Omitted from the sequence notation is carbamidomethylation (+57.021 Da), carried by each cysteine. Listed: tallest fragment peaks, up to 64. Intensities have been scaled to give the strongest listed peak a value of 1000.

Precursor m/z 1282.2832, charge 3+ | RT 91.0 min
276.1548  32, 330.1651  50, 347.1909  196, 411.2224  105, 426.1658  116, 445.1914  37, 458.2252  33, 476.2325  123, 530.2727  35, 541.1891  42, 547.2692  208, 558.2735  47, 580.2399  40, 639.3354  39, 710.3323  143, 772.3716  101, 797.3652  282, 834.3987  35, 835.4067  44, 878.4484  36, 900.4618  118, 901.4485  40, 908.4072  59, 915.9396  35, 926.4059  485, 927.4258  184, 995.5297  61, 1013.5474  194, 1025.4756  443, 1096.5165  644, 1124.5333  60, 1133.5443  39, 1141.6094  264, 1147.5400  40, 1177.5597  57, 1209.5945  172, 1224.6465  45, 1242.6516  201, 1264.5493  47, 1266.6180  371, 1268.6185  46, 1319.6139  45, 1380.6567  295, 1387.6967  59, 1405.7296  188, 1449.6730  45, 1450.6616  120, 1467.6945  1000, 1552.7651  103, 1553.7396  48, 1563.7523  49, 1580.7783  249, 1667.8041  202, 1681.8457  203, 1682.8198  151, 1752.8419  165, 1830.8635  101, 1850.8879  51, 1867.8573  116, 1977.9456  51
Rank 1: IESVEVDKLQTYFDYFDATISNGLAVESYAEAEK
Conf.: high
Modified residues: none
Monoisotopic mass: 3843.8255 Da
Precursor mass error: +0.6 ppm
Matched intensity: 85%
Cleavages seen: 27 of 33
Protein: Uncharacterized protein (100118565, A0A7M6UW47)
Position in protein: 451-484
Taxon: Nasonia vitripennis
Measured neutral mass: 3843.828 Da
Matched peaks:
- y2, 276.1548
- b3, 330.1651
- y3, 347.1909
- b4-H2O, 411.2224
- int YFD, 426.1658
- int ESVE, 445.1914
- y4-H2O, 458.2252
- y4, 476.2325
- int DYFD, 541.1891
- y5, 547.2692
- b5, 558.2735
- b6-H2O, 639.3354
- y6, 710.3323
- b7, 772.3716
- y7, 797.3652
- b14++, 834.3987
- b8, 900.4618
- y8-H2O, 908.4072
- b15++, 915.9396
- y8, 926.4059
- b9-H2O, 995.5297
- b9, 1013.5474
- y9, 1025.4756
- y10, 1096.5165
- b10, 1141.6094
- y11, 1209.5945
- b11-H2O, 1224.6465
- b11, 1242.6516
- y12, 1266.6180
- y13, 1380.6567
- b12-H2O, 1387.6967
- b12, 1405.7296
- y14-H2O, 1449.6730
- y14-NH3, 1450.6616
- y14, 1467.6945
- b13, 1552.7651
- y15-NH3, 1563.7523
- y15, 1580.7783
- b14, 1667.8041
- y17, 1752.8419
- b15, 1830.8635
- b16, 1977.9456

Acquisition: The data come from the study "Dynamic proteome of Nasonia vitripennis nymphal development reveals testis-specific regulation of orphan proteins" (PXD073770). Origin (species): Nasonia vitripennis. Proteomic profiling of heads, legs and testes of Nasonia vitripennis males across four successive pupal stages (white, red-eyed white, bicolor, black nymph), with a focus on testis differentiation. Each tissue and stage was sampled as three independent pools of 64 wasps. Proteolysis was carried out with trypsin. Tandem mass spectra were obtained on Q Exactive HF.